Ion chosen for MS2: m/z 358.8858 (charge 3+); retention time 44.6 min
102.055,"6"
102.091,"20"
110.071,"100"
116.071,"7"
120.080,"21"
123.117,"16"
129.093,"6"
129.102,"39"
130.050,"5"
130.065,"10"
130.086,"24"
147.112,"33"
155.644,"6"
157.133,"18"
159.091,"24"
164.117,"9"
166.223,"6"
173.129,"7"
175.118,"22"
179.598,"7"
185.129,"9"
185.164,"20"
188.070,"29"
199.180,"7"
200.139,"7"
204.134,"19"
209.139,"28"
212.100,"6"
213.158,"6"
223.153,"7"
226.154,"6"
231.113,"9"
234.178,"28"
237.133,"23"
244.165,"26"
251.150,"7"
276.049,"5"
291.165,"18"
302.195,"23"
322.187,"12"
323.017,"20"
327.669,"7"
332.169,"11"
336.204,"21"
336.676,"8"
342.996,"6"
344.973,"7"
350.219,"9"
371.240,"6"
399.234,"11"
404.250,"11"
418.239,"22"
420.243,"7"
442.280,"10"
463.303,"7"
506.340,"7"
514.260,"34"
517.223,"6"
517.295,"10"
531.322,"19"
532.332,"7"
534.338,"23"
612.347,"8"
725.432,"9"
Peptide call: HVILAHISGK (0.99)
Modifications: none
Precursor error: +0.9 ppm
Explained intensity: 40%
Bond coverage: 8 of 9
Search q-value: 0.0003
Neutral mass: 1073.636 Da
Stretches of unproven order: H1-V2
Fragment matches:
  110.071 imm(H)
  129.102 y1-H2O
  130.086 y1-NH3
  147.112 y1
  204.134 y2
  209.139 a2
  237.133 b2
  291.165 y3
  322.187 LAH internal
  336.204 b6 2+
  350.219 b3
  404.250 y4
  463.303 b4
  534.338 b5
  612.347 y6
  725.432 y7

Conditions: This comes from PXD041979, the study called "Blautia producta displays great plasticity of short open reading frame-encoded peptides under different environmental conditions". This sample is of Blautia producta ATCC 27340 = DSM 2950 origin. The sample: strain: DSM 2950; genome: CP039126; material: cells; time: exponential phase; medium: YCFA; extract: low-molecular-weight fraction, basic depletion (ACN/TEAB). For digestion, trypsin was used. How were the ions fragmented? By HCD.